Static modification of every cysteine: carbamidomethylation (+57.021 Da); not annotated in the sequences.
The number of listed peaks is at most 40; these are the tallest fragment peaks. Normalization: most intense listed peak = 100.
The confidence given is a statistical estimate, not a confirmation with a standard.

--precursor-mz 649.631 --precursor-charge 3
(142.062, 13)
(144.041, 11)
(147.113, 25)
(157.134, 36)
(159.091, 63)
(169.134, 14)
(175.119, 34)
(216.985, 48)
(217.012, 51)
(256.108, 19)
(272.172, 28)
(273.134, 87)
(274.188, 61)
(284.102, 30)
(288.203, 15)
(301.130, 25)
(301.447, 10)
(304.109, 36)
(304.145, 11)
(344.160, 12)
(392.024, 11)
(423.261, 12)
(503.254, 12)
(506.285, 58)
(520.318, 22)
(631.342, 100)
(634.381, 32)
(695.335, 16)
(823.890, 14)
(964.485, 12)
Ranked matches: {"NWEEGGYFNTDKPHPR": "fairly high, 90%"}
Theoretical neutral mass: 1945.8707 Da
Matched intensity: 42%
Bonds covered: 6 of 15
Protein match: long-chain-fatty-acid--CoA ligase (ACSL3, F1MEX9)
Residues: 510-525
Precursor neutral mass: 1945.871 Da
Labelled peaks:
159.091 → immonium W
175.119 → y1
272.172 → y2
273.134 → a2
284.102 → b2-NH3
301.130 → b2
506.285 → y4
634.381 → y5
823.890 → y14++
964.485 → y8

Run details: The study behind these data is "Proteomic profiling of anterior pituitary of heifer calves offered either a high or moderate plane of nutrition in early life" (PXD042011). organism=Bos taurus. Sample details: material: anterior pituitary; time: 21 weeks of age. The protease used was trypsin. Instrument = Q Exactive HF; fragmentation = HCD.